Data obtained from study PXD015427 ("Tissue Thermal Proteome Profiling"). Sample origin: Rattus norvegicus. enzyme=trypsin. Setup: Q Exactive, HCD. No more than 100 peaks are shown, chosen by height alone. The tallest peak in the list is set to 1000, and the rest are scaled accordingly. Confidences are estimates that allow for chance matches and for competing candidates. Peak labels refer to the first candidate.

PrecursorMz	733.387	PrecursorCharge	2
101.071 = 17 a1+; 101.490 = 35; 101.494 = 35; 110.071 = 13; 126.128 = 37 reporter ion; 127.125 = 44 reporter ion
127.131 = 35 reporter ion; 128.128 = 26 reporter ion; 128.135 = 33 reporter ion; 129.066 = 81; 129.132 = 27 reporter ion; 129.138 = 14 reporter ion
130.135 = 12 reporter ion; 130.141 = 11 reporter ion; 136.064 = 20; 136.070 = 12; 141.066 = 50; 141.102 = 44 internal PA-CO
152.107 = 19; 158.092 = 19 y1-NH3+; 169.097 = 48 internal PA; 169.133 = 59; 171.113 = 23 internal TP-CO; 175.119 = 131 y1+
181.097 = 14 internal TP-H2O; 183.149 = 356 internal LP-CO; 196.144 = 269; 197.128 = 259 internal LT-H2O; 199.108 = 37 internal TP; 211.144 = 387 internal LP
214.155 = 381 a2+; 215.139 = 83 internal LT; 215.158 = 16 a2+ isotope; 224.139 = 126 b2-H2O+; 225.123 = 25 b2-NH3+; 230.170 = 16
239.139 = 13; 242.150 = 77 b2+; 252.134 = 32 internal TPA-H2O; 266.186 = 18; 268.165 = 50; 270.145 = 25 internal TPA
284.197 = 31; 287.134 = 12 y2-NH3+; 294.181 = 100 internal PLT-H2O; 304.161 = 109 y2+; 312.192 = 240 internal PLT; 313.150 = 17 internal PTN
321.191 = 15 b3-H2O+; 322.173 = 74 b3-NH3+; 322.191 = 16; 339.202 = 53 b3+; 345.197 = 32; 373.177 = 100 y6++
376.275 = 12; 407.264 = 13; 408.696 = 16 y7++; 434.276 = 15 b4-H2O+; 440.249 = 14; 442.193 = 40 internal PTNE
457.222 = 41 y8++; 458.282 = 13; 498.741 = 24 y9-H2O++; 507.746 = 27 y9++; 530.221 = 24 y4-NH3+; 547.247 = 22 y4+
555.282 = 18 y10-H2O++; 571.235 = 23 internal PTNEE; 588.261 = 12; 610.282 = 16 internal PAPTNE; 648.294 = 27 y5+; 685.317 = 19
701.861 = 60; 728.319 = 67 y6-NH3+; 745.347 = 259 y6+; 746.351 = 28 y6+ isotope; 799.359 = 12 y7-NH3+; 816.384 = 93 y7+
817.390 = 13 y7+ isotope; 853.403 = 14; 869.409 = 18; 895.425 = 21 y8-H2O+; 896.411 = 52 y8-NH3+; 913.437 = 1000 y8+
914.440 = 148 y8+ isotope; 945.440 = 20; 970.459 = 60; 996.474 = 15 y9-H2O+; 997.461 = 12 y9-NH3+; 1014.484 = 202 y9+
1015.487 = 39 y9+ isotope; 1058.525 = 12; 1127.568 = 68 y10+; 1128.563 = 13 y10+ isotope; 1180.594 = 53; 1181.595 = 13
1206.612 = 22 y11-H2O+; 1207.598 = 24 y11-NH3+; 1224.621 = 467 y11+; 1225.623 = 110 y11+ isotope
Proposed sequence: QLPLTPAPTNEER 99%
Elemental formula: C63H104N18O22
Matched intensity: 85%
Backbone bonds with an ion: 10 of 12
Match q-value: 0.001